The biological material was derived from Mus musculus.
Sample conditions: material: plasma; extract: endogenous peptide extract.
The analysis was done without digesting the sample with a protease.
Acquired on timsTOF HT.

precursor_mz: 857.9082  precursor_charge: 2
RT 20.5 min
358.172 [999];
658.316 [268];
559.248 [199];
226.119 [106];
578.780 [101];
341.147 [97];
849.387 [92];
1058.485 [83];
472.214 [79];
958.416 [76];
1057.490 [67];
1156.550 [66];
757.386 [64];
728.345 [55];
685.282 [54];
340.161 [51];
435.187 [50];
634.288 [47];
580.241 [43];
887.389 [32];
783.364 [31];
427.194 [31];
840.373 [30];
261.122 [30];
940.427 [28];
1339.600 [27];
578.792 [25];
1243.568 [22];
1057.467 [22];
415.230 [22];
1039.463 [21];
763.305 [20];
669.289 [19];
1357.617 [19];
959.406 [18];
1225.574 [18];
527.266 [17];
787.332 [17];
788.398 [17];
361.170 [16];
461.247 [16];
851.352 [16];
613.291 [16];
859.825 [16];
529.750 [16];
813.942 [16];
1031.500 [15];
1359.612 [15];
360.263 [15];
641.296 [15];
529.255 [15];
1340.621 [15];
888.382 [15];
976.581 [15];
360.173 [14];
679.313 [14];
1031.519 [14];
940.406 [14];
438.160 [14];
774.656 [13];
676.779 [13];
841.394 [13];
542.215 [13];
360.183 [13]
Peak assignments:
261.122: y2
358.172: y3
472.214: y4
559.248: y5
658.316: y6
757.386: y7
435.187: b4
685.282: b6
887.389: b8
958.416: b9
1057.490: b10
1156.550: b11
1243.568: b12
1357.617: b13
340.161: y3-H2O
341.147: y3-NH3
542.215: y5-NH3
641.296: y6-NH3
580.241: b5-H2O
940.406: b9-H2O
1039.463: b10-H2O
1225.574: b12-H2O
1339.600: b13-H2O
849.387: parent-NH3²⁺
226.119: PQ internal
361.170: STTA internal
427.194: SNPQ internal
1058.485: b10 iso1
Proposed sequence: SPYSYSTTAVVSNPQN (90%)
Mods: none
Theoretical neutral mass: 1713.7846 Da
Precursor mass error: +10.1 ppm
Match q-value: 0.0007
Taxon: Mus musculus
Measured neutral mass: 1713.802 Da
Residues whose order the peaks leave open: S1-S4, Y5-S6, Q15-N16